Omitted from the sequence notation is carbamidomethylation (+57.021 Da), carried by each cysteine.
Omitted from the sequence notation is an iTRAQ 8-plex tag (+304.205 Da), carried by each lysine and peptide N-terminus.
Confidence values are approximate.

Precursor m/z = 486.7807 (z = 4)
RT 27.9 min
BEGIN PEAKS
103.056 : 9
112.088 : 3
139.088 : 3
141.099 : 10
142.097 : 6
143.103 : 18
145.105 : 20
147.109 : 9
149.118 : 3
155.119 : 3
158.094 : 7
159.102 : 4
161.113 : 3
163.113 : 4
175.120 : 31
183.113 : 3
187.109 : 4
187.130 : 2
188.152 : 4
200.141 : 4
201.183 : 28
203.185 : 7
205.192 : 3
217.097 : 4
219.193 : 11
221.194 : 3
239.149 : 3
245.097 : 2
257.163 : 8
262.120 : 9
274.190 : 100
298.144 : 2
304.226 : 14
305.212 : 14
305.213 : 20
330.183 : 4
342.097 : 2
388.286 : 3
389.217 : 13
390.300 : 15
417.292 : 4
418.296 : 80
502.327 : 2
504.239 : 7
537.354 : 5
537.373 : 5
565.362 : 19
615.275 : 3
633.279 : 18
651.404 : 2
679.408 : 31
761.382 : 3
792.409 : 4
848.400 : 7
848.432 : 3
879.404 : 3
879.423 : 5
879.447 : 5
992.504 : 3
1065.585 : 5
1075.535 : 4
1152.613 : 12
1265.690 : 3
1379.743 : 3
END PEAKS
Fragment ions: 175.120 y1 +R | 274.190 y2 +V | 389.217 y3 +D | 504.239 y4 +D | 633.279 y5 +E | 1065.585 y6 +K | 1152.613 y7 +S | 1265.690 y8 +L | 1379.743 y9 +N | 418.296 b1 +L | 565.362 b2 +F | 679.408 b3 +N | 158.094 y1-NH3 | 257.163 y2-NH3 | 615.275 y5-H2O | 390.300 a1 | 537.373 a2 | 651.404 a3 | 262.120 internal-FN | 792.409 internal-KEDD | 112.088 imm. R-NH3 | 305.213 intact tag
Putative peptide: LFNLSKEDDVR (99%)
Mods: only the fixed ones
Formula: C72[13C]14H142N22[15N]2O26
Explained intensity: 61%
Cleavages seen: 10 of 10
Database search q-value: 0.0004
From protein: Small ribosomal subunit protein eS6 (Rps6, P62754)
Location: 144-154
Protein's organism: Mus musculus
Precursor neutral mass: 1943.094 Da
Stretches of unproven order: none

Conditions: The sample is from Mus musculus. Conditions of this sample: material: cultured fibroblast cells; time: 24 h treatment; medium: DMEM with 10% fetal bovine serum; mixed in run: normal NIH-3T3 and Ras-transformed NIH-3T3 cells treated with vehicle (DMSO), geldanamycin, PU-H71 or pochoxime A. Peptides were generated by digestion with trypsin. Acquired on TripleTOF 5600.